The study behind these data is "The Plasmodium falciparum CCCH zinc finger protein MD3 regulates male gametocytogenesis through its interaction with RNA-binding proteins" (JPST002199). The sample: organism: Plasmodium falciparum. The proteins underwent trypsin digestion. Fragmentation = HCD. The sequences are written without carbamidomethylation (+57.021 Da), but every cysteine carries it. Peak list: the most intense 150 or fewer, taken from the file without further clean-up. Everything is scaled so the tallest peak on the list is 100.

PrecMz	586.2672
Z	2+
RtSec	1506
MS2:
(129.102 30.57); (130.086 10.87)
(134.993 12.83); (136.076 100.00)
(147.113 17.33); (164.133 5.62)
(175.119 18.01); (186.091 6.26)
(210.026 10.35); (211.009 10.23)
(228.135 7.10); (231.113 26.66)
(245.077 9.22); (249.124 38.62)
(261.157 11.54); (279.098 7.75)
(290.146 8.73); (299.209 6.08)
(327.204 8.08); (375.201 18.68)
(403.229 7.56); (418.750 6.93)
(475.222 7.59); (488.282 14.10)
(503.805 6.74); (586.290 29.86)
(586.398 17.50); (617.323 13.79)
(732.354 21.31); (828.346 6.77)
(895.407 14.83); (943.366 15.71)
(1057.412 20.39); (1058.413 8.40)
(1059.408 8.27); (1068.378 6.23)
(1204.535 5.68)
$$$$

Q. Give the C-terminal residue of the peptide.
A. That is lysine (K).

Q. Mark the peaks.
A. 136.076 imm(Y) | 249.124 a2 | 129.102 y1-H2O | 732.354 y6 | 375.201 y3 | 147.113 y1 | 895.407 y7 | 488.282 y4 | 617.323 y5 | 261.157 y2 | 130.086 y1-NH3 | 245.077 internal DE | 279.098 internal YD | 228.135 internal LN

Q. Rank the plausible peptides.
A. EFYDELNNK
Probability: 99%
Next best: none

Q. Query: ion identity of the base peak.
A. m/z 136.076 corresponds to imm(Y), i.e. the immonium ion of tyrosine.

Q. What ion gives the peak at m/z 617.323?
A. m/z: 617.323 | Ion: y5 | Description: the last 5 residues (ELNNK), charge 1+

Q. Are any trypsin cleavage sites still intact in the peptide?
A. Missed sites: 0.

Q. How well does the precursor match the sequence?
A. Theoretical m/z = 586.2669, thus error = +0.5 ppm.